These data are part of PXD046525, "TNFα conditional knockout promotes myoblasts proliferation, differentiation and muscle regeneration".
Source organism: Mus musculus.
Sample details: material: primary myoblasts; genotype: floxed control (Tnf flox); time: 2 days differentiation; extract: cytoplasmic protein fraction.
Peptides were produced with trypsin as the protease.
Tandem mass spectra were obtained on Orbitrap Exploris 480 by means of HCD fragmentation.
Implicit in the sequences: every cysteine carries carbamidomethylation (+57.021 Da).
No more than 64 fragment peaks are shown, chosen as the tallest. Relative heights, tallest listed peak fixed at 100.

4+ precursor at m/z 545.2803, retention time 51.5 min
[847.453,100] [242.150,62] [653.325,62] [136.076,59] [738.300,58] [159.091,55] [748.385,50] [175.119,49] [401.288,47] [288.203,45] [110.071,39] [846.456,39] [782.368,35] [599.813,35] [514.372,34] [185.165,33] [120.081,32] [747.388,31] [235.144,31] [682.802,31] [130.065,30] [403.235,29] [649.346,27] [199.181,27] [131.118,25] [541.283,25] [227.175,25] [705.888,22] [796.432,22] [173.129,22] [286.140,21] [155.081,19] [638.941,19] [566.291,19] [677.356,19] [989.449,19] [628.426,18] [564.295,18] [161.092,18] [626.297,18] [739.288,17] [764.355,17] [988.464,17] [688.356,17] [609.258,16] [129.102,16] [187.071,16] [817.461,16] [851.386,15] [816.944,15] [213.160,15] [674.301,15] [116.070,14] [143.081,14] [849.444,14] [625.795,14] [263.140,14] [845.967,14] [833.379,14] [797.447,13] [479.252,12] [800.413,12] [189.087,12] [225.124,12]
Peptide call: IVHHYFDHNSNWNLLIR [99%]
Monoisotopic mass: 2177.0919 Da | Mass error: +0.1 ppm | Share of listed intensity explained: 27% | Backbone bonds with an ion: 6 of 16 | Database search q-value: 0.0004 | Source protein: Coiled-coil domain-containing protein 134 (Ccdc134, Q8C7V8) | Protein positions: 125-141 | Residues the ladder does not order: I1-V2, H3-S10, N11-N13
Annotated peaks:
m/z 110.07: imm(H)
m/z 120.08: imm(F)
m/z 136.08: imm(Y)
m/z 159.09: imm(W)
m/z 175.12: y1
m/z 185.17: a2
m/z 213.16: b2
m/z 288.20: y2
m/z 401.29: y3
m/z 514.37: y4
m/z 625.80: b10(2+)
m/z 626.30: b10(2+) 13C
m/z 674.30: b11-NH3(2+)